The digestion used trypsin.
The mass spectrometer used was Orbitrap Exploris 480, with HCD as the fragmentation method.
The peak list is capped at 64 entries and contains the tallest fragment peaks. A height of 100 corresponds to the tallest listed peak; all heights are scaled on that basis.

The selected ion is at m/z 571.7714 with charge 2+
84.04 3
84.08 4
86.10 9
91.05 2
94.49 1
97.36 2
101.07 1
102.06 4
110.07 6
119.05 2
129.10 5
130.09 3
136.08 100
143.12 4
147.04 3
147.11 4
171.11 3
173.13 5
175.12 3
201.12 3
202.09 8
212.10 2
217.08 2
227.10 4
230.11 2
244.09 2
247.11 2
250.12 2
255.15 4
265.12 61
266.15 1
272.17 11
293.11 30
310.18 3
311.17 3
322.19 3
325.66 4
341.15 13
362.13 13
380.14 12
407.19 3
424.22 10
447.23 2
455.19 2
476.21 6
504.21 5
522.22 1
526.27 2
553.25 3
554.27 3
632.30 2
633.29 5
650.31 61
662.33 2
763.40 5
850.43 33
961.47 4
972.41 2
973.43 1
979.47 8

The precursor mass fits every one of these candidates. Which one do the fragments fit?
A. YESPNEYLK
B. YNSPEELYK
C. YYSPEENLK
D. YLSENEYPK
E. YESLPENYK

E, peptide YESLPENYK. Ion types: b and y; matched: 6 for A, 3 for B, 2 for C, 4 for D and 10 for E.

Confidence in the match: very high
Fragment matches:
136.08,imm Y
265.12,a2+
650.31,y5+
850.43,y7+
293.11,b2+
341.15,internal PEN
362.13,b3-H2O+
380.14,b3+
424.22,y3+
86.10,imm L/I
979.47,y8+
129.10,y1-H2O+
633.29,y5-NH3+
504.21,internal PENY
763.40,y6+
173.13,internal SL-CO
227.10,internal PE
325.66,y5++
147.11,y1+
102.06,imm E
961.47,y8-H2O+
84.08,imm K-NH3
407.19,y3-NH3+
84.04,imm E-H2O
130.09,y1-NH3+
310.18,y2+
201.12,internal SL
632.30,y5-H2O+
244.09,internal EN
217.08,internal ES